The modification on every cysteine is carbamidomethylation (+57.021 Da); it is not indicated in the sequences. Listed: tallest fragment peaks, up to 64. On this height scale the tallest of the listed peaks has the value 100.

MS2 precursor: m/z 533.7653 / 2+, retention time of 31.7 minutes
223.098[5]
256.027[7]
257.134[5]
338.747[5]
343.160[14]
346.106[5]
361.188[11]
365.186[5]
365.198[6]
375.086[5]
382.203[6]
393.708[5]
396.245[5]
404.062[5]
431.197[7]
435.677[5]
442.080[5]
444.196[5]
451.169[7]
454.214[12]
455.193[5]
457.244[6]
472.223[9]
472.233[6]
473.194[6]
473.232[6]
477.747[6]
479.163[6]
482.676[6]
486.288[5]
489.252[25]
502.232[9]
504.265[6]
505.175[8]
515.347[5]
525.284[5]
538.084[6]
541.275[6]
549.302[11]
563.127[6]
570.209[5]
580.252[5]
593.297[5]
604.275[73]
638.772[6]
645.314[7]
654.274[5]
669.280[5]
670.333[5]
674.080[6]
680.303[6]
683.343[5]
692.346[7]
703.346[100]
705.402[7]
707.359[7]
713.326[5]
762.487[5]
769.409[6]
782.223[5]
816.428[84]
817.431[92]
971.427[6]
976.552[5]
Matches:
* SYLVDQWR: 0.98
Modifications: none
Explained intensity: 41%
Bond coverage: 4 of 7
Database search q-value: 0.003
Termini: one end was not made by the enzyme
Order taken from the database: S1-Y2, Q6-R8
What each peak is: 343.160 internal VDQ | 472.233 y3-17 | 489.252 y3 | 604.275 y4 | 703.346 y5 | 816.428 y6

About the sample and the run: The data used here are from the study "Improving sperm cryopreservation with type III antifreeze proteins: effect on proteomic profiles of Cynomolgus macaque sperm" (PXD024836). Experimental condition: organism: Macaca fascicularis; material: sperm. The digesting enzyme was trypsin. Which instrument? timsTOF Pro.